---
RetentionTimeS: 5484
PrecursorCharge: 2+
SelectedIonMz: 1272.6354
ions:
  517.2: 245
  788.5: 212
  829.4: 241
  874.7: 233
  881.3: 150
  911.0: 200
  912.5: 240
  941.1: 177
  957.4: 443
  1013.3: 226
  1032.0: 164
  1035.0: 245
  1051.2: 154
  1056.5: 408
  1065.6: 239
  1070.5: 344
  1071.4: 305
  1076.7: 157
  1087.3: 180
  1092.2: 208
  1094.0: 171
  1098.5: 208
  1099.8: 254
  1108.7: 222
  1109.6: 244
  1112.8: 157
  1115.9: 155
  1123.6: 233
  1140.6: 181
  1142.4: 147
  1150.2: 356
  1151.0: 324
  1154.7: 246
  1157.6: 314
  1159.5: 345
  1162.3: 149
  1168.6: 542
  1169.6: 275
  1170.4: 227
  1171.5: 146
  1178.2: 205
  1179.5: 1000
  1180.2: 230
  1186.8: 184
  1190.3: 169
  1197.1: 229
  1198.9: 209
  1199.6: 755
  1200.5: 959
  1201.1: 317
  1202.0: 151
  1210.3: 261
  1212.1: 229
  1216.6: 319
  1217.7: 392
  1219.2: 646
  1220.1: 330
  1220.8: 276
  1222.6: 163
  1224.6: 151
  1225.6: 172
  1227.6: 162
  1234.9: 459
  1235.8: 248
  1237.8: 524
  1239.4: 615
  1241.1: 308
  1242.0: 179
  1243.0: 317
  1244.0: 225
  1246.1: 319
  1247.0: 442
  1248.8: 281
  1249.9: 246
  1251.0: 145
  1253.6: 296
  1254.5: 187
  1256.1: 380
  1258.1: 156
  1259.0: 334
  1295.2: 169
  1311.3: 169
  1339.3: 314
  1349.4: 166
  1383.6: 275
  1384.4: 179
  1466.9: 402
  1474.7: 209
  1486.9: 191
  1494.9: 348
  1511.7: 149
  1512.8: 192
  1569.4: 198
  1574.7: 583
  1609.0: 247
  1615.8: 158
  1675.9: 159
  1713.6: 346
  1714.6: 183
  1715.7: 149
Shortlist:
1. LEGDSTDLSDQIAELQAQIAE(cam)LK (prob. 35%)
Annotation: y4 517.2 | y7 829.4 | y8 957.4 | y9 1070.5 | y10 1199.6 | y12 1383.6 | y13 1511.7 | y15 1713.6 | y19++ 1065.6 | b14 1474.7 | y11-NH3 1253.6 | y11-NH3 iso1 1254.5 | y12 iso1 1384.4 | y15 iso1 1714.6

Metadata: Digestion protease: trypsin. Tandem mass spectra were obtained by CID. Expect fragment mass errors of up to 0.5 m/z.